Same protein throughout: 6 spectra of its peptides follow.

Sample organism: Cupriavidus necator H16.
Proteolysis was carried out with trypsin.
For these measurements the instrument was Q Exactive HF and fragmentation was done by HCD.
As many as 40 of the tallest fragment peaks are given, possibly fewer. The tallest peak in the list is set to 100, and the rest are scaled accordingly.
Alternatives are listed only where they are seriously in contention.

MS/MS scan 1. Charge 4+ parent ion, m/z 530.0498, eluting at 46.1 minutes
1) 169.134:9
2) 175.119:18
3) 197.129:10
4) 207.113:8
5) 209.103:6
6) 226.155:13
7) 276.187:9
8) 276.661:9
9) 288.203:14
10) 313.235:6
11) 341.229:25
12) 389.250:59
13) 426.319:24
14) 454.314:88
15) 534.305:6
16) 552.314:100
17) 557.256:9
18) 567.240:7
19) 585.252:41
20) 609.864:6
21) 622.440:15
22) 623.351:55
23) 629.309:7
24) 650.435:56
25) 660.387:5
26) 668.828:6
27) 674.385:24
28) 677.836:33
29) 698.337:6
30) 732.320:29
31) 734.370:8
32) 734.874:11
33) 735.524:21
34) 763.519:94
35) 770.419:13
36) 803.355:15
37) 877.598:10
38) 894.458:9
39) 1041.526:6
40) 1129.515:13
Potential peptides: {"RALIPVLPKDDEFAYTIR": "99%"}
Annotated peaks:
1) 169.134:9 [internal-PV-CO]
2) 175.119:18 [y1]
3) 197.129:10 [internal-PV]
4) 207.113:8 [unassigned]
5) 209.103:6 [unassigned]
6) 226.155:13 [internal-PK]
7) 276.187:9 [b5^2]
8) 276.661:9 [y4^2]
9) 288.203:14 [y2]
10) 313.235:6 [a3]
11) 341.229:25 [b3]
12) 389.250:59 [y3]
13) 426.319:24 [a4]
14) 454.314:88 [b4]
15) 534.305:6 [y4-H2O]
16) 552.314:100 [y4]
17) 557.256:9 [unassigned]
18) 567.240:7 [unassigned]
19) 585.252:41 [internal-PKDDE]
20) 609.864:6 [b11^2]
21) 622.440:15 [a6]
22) 623.351:55 [y5]
23) 629.309:7 [y10^2]
24) 650.435:56 [b6]
25) 660.387:5 [unassigned]
26) 668.828:6 [y11-H2O^2]
27) 674.385:24 [b12^2]
28) 677.836:33 [y11^2]
29) 698.337:6 [unassigned]
30) 732.320:29 [internal-PKDDEF]
31) 734.370:8 [unassigned]
32) 734.874:11 [unassigned]
33) 735.524:21 [a7]
34) 763.519:94 [b7]
35) 770.419:13 [y6]
36) 803.355:15 [unassigned]
37) 877.598:10 [unassigned]
38) 894.458:9 [unassigned]
39) 1041.526:6 [unassigned]
40) 1129.515:13 [y9]

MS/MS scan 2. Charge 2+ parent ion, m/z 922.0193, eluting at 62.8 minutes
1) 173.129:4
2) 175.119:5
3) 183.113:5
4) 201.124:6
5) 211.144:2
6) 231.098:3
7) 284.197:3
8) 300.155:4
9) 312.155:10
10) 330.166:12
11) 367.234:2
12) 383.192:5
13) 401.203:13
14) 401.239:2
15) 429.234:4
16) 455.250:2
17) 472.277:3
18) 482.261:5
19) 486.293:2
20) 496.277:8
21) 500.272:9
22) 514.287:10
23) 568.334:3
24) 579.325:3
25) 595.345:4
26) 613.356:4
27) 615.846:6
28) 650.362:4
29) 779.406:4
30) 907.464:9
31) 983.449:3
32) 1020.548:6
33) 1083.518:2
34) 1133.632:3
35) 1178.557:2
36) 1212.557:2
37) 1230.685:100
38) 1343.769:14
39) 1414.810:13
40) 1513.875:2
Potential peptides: {"VTEVALPLLQEAYQLR": "99%"}
Annotated peaks:
1) 173.129:4 [a2]
2) 175.119:5 [y1]
3) 183.113:5 [b2-H2O]
4) 201.124:6 [b2]
5) 211.144:2 [internal-LP]
6) 231.098:3 [internal-TE]
7) 284.197:3 [internal-VAL]
8) 300.155:4 [internal-EVA]
9) 312.155:10 [b3-H2O]
10) 330.166:12 [b3]
11) 367.234:2 [unassigned]
12) 383.192:5 [unassigned]
13) 401.203:13 [internal-TEVA]
14) 401.239:2 [a4]
15) 429.234:4 [b4]
16) 455.250:2 [unassigned]
17) 472.277:3 [a5]
18) 482.261:5 [b5-H2O]
19) 486.293:2 [unassigned]
20) 496.277:8 [unassigned]
21) 500.272:9 [b5]
22) 514.287:10 [unassigned]
23) 568.334:3 [unassigned]
24) 579.325:3 [y4]
25) 595.345:4 [b6-H2O]
26) 613.356:4 [b6]
27) 615.846:6 [y10^2]
28) 650.362:4 [y5]
29) 779.406:4 [y6]
30) 907.464:9 [y7]
31) 983.449:3 [unassigned]
32) 1020.548:6 [y8]
33) 1083.518:2 [unassigned]
34) 1133.632:3 [y9]
35) 1178.557:2 [unassigned]
36) 1212.557:2 [unassigned]
37) 1230.685:100 [y10]
38) 1343.769:14 [y11]
39) 1414.810:13 [y12]
40) 1513.875:2 [y13]

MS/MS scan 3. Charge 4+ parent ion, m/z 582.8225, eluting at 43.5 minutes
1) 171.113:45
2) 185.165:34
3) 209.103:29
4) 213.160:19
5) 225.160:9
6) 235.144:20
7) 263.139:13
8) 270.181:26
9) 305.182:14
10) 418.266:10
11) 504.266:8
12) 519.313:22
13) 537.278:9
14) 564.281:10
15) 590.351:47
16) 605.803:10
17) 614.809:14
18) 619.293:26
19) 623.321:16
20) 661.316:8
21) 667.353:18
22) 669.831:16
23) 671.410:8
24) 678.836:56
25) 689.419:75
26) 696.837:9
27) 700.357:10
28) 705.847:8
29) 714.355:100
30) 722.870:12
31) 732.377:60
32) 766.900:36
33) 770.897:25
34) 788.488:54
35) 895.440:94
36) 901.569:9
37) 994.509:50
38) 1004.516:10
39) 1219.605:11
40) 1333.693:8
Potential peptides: {"AHGSALFTRGETQALVVATLGTK": "99%"}
Annotated peaks:
1) 171.113:45 [internal-VA]
2) 185.165:34 [internal-LV-CO]
3) 209.103:29 [b2]
4) 213.160:19 [internal-LV]
5) 225.160:9 [unassigned]
6) 235.144:20 [unassigned]
7) 263.139:13 [unassigned]
8) 270.181:26 [internal-VVA]
9) 305.182:14 [y3]
10) 418.266:10 [y4]
11) 504.266:8 [unassigned]
12) 519.313:22 [y5]
13) 537.278:9 [b6]
14) 564.281:10 [b11^2]
15) 590.351:47 [y6]
16) 605.803:10 [b12-H2O^2]
17) 614.809:14 [b12^2]
18) 619.293:26 [unassigned]
19) 623.321:16 [unassigned]
20) 661.316:8 [unassigned]
21) 667.353:18 [unassigned]
22) 669.831:16 [b13-H2O^2]
23) 671.410:8 [y7-H2O]
24) 678.836:56 [b13^2]
25) 689.419:75 [y7]
26) 696.837:9 [unassigned]
27) 700.357:10 [unassigned]
28) 705.847:8 [b14-NH3^2]
29) 714.355:100 [b14^2]
30) 722.870:12 [unassigned]
31) 732.377:60 [unassigned]
32) 766.900:36 [unassigned]
33) 770.897:25 [b15^2]
34) 788.488:54 [y8]
35) 895.440:94 [unassigned]
36) 901.569:9 [y9]
37) 994.509:50 [unassigned]
38) 1004.516:10 [unassigned]
39) 1219.605:11 [unassigned]
40) 1333.693:8 [unassigned]

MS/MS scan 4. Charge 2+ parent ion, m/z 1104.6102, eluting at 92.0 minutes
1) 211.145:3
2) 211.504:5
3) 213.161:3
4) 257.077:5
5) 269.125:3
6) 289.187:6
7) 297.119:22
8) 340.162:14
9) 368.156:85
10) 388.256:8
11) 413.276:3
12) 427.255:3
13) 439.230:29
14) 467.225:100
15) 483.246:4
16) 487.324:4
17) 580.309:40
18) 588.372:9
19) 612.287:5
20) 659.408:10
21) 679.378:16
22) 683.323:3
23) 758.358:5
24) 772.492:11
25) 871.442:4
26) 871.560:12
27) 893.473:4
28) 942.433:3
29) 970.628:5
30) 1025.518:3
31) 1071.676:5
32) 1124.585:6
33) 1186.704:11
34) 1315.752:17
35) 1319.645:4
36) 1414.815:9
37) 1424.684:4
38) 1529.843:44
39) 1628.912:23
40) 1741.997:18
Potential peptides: {"(pyro)-QAGGAVLVDVEDTVVLATVVAAK": "99%"}
Annotated peaks:
1) 211.145:3 [unassigned]
2) 211.504:5 [unassigned]
3) 213.161:3 [internal-VL]
4) 257.077:5 [unassigned]
5) 269.125:3 [a4]
6) 289.187:6 [y3]
7) 297.119:22 [b4]
8) 340.162:14 [a5]
9) 368.156:85 [b5]
10) 388.256:8 [y4]
11) 413.276:3 [internal-TVVL]
12) 427.255:3 [internal-VLVD]
13) 439.230:29 [a6]
14) 467.225:100 [b6]
15) 483.246:4 [unassigned]
16) 487.324:4 [y5]
17) 580.309:40 [b7]
18) 588.372:9 [y6]
19) 612.287:5 [unassigned]
20) 659.408:10 [y7]
21) 679.378:16 [b8]
22) 683.323:3 [unassigned]
23) 758.358:5 [unassigned]
24) 772.492:11 [y8]
25) 871.442:4 [unassigned]
26) 871.560:12 [y9]
27) 893.473:4 [b10]
28) 942.433:3 [unassigned]
29) 970.628:5 [y10]
30) 1025.518:3 [unassigned]
31) 1071.676:5 [y11]
32) 1124.585:6 [unassigned]
33) 1186.704:11 [y12]
34) 1315.752:17 [y13]
35) 1319.645:4 [b14-H2O]
36) 1414.815:9 [y14]
37) 1424.684:4 [unassigned]
38) 1529.843:44 [y15]
39) 1628.912:23 [y16]
40) 1741.997:18 [y17]

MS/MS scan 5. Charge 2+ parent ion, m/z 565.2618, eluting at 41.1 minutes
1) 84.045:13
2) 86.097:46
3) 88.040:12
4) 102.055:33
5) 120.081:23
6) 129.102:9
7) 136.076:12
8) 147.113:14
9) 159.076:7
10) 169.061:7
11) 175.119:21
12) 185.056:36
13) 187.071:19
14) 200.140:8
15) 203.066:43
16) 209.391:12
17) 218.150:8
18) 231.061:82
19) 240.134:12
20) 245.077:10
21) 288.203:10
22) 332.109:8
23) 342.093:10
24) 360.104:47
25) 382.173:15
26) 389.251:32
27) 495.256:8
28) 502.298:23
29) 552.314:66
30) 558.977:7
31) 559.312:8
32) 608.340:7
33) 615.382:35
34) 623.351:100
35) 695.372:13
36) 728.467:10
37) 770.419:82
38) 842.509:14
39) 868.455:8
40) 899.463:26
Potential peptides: {"DDEFAYTIR": "99%"}
Annotated peaks:
1) 84.045:13 [E-H2O immonium]
2) 86.097:46 [L/I immonium]
3) 88.040:12 [a1]
4) 102.055:33 [E immonium]
5) 120.081:23 [F immonium]
6) 129.102:9 [unassigned]
7) 136.076:12 [Y immonium]
8) 147.113:14 [unassigned]
9) 159.076:7 [unassigned]
10) 169.061:7 [unassigned]
11) 175.119:21 [y1]
12) 185.056:36 [unassigned]
13) 187.071:19 [unassigned]
14) 200.140:8 [unassigned]
15) 203.066:43 [a2]
16) 209.391:12 [unassigned]
17) 218.150:8 [unassigned]
18) 231.061:82 [b2]
19) 240.134:12 [unassigned]
20) 245.077:10 [internal-DE]
21) 288.203:10 [y2]
22) 332.109:8 [a3]
23) 342.093:10 [b3-H2O]
24) 360.104:47 [b3]
25) 382.173:15 [internal-FAY]
26) 389.251:32 [y3]
27) 495.256:8 [unassigned]
28) 502.298:23 [unassigned]
29) 552.314:66 [y4]
30) 558.977:7 [unassigned]
31) 559.312:8 [unassigned]
32) 608.340:7 [unassigned]
33) 615.382:35 [unassigned]
34) 623.351:100 [y5]
35) 695.372:13 [unassigned]
36) 728.467:10 [unassigned]
37) 770.419:82 [y6]
38) 842.509:14 [unassigned]
39) 868.455:8 [unassigned]
40) 899.463:26 [y7]

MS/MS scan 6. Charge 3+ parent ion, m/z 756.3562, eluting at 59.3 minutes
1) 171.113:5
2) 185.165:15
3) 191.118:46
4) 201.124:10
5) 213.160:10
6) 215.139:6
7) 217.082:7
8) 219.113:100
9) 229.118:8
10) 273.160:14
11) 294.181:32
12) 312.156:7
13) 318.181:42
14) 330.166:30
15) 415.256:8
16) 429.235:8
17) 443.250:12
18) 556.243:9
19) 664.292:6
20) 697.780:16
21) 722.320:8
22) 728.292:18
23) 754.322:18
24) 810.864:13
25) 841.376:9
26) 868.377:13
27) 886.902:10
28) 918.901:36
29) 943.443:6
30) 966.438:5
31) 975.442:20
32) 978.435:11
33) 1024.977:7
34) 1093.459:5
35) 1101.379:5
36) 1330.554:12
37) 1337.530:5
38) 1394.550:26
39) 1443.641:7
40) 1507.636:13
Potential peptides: {"FAVLTDILGDEDHLGDM(ox)DFK": "99%"}
Annotated peaks:
1) 171.113:5 [internal-AV]
2) 185.165:15 [internal-VL-CO]
3) 191.118:46 [a2]
4) 201.124:10 [internal-DI-CO]
5) 213.160:10 [internal-VL]
6) 215.139:6 [internal-LT]
7) 217.082:7 [internal-TD]
8) 219.113:100 [b2]
9) 229.118:8 [internal-DI]
10) 273.160:14 [unassigned]
11) 294.181:32 [y2]
12) 312.156:7 [internal-LTD-H2O]
13) 318.181:42 [b3]
14) 330.166:30 [internal-LTD]
15) 415.256:8 [unassigned]
16) 429.235:8 [internal-VLTD]
17) 443.250:12 [internal-LTDI]
18) 556.243:9 [y4]
19) 664.292:6 [y6-CH4SO]
20) 697.780:16 [y12^2]
21) 722.320:8 [y13-CH4SO^2]
22) 728.292:18 [y6]
23) 754.322:18 [y13^2]
24) 810.864:13 [y14^2]
25) 841.376:9 [y7]
26) 868.377:13 [y15^2]
27) 886.902:10 [y16-CH4SO^2]
28) 918.901:36 [y16^2]
29) 943.443:6 [y17-CH4SO^2]
30) 966.438:5 [y17-H2O^2]
31) 975.442:20 [y17^2]
32) 978.435:11 [y8]
33) 1024.977:7 [y18^2]
34) 1093.459:5 [y9]
35) 1101.379:5 [unassigned]
36) 1330.554:12 [y12-CH4SO]
37) 1337.530:5 [y11]
38) 1394.550:26 [y12]
39) 1443.641:7 [y13-CH4SO]
40) 1507.636:13 [y13]

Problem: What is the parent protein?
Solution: Polyribonucleotide nucleotidyltransferase (pnp, Q0KCT4).

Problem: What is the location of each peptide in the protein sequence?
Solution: QAGGAVLVDVEDTVVLATVVAAK (28-50), VTEVALPLLQEAYQLR (248-263), AHGSALFTRGETQALVVATLGTK (339-361), RALIPVLPKDDEFAYTIR (411-428), DDEFAYTIR (420-428), FAVLTDILGDEDHLGDMDFK (477-496).

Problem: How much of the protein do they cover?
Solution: 100 of 723 residues; coverage 14%.